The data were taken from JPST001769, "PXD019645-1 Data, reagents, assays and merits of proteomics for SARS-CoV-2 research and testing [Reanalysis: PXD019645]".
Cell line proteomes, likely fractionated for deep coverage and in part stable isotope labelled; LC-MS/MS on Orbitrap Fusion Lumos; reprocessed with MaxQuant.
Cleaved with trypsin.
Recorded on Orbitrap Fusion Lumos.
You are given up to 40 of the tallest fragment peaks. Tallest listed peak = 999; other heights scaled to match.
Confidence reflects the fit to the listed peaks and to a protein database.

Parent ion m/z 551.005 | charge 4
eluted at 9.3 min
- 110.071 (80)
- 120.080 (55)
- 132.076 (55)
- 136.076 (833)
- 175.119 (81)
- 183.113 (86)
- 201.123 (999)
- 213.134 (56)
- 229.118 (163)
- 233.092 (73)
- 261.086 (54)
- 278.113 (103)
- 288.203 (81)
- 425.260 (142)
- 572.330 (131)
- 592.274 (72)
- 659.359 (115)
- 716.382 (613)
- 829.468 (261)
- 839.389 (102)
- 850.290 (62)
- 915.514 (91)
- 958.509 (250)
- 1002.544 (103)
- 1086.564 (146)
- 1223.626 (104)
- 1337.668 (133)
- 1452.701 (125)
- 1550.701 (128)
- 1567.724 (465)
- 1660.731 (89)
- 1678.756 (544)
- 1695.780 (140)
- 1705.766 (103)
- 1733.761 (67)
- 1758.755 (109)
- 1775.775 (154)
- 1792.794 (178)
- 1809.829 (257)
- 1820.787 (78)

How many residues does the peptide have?
The peptide has 18 residues.

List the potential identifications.
- DLYNQDDNHQELGSFHIR [0.99]

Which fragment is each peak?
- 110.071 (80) immonium H
- 120.080 (55) immonium F
- 132.076 (55) ?
- 136.076 (833) immonium Y
- 175.119 (81) y1
- 183.113 (86) ?
- 201.123 (999) a2
- 213.134 (56) y3^2
- 229.118 (163) b2
- 233.092 (73) ?
- 261.086 (54) ?
- 278.113 (103) internal YN
- 288.203 (81) y2
- 425.260 (142) y3
- 572.330 (131) y4
- 592.274 (72) ?
- 659.359 (115) y5
- 716.382 (613) y6
- 829.468 (261) y7
- 839.389 (102) y14-18^2
- 850.290 (62) ?
- 915.514 (91) ?
- 958.509 (250) y8
- 1002.544 (103) ?
- 1086.564 (146) y9
- 1223.626 (104) y10
- 1337.668 (133) y11
- 1452.701 (125) y12
- 1550.701 (128) y13-17
- 1567.724 (465) y13
- 1660.731 (89) ?
- 1678.756 (544) y14-17
- 1695.780 (140) y14
- 1705.766 (103) ?
- 1733.761 (67) ?
- 1758.755 (109) ?
- 1775.775 (154) ?
- 1792.794 (178) y15-17
- 1809.829 (257) y15
- 1820.787 (78) ?

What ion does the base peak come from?
The ion observed at m/z 201.123 is a2. It represents the first 2 residues (DL), charge 1+, minus CO.

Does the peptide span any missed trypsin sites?
Zero missed sites.

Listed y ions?
y1, y2, y3, y4, y5, y6, y7, y8, y9, y10, y11, y12, y13, y14 and y15.